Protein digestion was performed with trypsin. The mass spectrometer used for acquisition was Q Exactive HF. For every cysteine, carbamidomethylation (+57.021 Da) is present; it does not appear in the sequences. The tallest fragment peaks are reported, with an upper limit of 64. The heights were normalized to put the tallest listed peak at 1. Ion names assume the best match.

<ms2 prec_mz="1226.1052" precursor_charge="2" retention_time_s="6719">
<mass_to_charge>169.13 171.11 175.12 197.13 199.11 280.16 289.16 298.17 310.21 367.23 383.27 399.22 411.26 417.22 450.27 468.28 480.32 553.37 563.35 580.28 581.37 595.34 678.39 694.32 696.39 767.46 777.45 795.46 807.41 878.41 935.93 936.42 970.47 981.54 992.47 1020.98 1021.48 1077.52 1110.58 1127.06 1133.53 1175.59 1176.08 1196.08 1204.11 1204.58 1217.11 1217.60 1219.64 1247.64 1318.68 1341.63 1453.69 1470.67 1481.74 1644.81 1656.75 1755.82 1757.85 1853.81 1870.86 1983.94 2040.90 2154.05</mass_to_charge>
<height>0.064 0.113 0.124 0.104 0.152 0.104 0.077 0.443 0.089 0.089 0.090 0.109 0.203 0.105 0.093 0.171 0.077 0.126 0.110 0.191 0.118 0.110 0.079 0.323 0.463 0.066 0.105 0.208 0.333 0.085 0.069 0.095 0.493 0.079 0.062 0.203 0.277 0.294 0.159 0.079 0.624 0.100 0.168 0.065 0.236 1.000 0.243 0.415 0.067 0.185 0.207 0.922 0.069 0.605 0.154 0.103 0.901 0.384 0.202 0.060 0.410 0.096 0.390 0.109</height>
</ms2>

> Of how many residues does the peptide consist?
It contains 20 residues.

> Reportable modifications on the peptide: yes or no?
No, none.

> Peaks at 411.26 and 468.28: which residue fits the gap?
The observed gap, 57.02, agrees with the residue mass of glycine (G), 57.02.

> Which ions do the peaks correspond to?
169.13  int PV-CO
171.11  a2
175.12  y1
197.13  int PV
199.11  b2
280.16  b3-H2O
289.16  y2
298.17  b3
310.21  int PVL
367.23  int PVLG
383.27  a4
399.22  int LGLD
411.26  b4
417.22  y3
450.27  b5-H2O
468.28  b5
480.32  int PVLGL
553.37  a6
563.35  b6-H2O
580.28  y4
581.37  b6
595.34  int PVLGLD
678.39  b7-H2O
694.32  y5
696.39  b7
767.46  a8
777.45  b8-H2O
795.46  b8
807.41  y6
878.41  y13^2
935.93  y14^2
970.47  y7
981.54  b9
992.47  y15^2
1020.98  y16^2
1021.48  y16^2 M+1
1077.52  y17^2
1110.58  b10
1127.06  y18^2
1133.53  y8
1175.59  y19^2
1176.08  y19^2 M+1
1204.58  y9
1217.11  precursor-H2O^2
1217.60  precursor-NH3^2
1219.64  a11
1247.64  b11
1318.68  b12
1341.63  y10
1470.67  y11
1481.74  b13
1644.81  b14
1656.75  y12
1755.82  y13
1853.81  y14-NH3
1870.86  y14
1983.94  y15
2154.05  y17

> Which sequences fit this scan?
* TPVLGLDVWEHAYYLNYQNR 99%

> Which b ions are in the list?
b2, b3, b4, b5, b6, b7, b8, b9, b10, b11, b12, b13 and b14.